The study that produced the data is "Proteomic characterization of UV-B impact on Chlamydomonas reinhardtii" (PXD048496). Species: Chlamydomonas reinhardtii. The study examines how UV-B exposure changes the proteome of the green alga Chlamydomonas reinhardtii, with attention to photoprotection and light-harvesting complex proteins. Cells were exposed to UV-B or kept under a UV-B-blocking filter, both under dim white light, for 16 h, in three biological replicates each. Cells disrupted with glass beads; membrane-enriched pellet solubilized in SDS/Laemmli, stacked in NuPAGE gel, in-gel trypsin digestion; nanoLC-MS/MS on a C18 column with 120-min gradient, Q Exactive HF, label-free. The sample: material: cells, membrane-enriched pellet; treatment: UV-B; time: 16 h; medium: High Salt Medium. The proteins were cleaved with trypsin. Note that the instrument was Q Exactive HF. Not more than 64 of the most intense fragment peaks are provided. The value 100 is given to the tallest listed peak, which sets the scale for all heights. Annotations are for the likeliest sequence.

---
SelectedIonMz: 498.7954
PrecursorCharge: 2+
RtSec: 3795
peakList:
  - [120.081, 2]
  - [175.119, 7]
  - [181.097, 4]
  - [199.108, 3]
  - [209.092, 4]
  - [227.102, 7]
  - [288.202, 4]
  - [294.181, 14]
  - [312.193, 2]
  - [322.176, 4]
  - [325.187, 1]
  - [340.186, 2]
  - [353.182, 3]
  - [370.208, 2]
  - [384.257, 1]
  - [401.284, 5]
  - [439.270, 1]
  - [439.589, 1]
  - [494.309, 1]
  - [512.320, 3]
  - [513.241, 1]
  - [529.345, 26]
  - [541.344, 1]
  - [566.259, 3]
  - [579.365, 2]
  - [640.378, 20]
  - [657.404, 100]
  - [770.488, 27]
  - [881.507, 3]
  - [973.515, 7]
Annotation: 175.119 -> y1+ +R; 288.202 -> y2+ +I; 401.284 -> y3+ +L; 529.345 -> y4+ +Q; 657.404 -> y5+ +Q; 770.488 -> y6+ +I; 227.102 -> b2+ +[Formyl]-PT; 340.186 -> b3+ +I; 384.257 -> y3-NH3+; 512.320 -> y4-NH3+; 640.378 -> y5-NH3+; 209.092 -> b2-H2O+; 322.176 -> b3-H2O+; 199.108 -> a2+; 312.193 -> a3+; 370.208 -> internal-IQQ
Putative IDs: {"[Formyl]-PTIQQLIR": "leaning, 80%"}